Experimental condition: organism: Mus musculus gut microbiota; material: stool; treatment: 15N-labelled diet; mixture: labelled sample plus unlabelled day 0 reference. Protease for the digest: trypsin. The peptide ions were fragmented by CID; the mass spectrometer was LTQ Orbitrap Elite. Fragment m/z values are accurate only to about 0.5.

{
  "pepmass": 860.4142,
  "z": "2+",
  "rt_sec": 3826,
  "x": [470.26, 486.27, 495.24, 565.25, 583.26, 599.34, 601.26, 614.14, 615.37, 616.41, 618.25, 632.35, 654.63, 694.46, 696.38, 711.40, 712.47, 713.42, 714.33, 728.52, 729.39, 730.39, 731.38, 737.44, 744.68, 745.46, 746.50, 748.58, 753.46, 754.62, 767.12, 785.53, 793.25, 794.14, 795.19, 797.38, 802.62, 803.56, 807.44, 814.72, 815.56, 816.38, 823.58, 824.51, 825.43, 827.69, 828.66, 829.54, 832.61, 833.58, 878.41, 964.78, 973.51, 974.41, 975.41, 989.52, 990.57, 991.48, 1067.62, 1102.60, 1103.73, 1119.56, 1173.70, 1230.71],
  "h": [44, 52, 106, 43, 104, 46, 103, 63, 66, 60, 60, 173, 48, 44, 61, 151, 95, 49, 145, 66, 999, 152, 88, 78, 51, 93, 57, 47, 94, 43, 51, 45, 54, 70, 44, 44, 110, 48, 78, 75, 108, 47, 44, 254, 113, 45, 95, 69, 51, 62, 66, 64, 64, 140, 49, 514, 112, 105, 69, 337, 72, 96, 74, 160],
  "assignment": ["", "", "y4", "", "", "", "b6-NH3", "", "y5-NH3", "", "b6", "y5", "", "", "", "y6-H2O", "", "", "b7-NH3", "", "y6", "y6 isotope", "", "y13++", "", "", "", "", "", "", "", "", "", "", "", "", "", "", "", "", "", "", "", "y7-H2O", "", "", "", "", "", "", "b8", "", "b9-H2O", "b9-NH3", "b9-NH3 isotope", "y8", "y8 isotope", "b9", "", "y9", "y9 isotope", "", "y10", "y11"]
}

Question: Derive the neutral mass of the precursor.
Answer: Evaluating 2 × (m/z − 1.00728) gives 1718.814 Da.

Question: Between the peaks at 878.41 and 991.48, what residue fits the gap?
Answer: Gap of 113.07 observed, consistent with residue mass 113.08 for leucine or isoleucine (L/I).

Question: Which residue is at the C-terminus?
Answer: Lysine (K).

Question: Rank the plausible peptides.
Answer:
1) DMNEGALFLPHFNSK	almost certain, 99%

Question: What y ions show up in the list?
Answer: y4, y5, y6, y8, y9, y10, y11 and y13.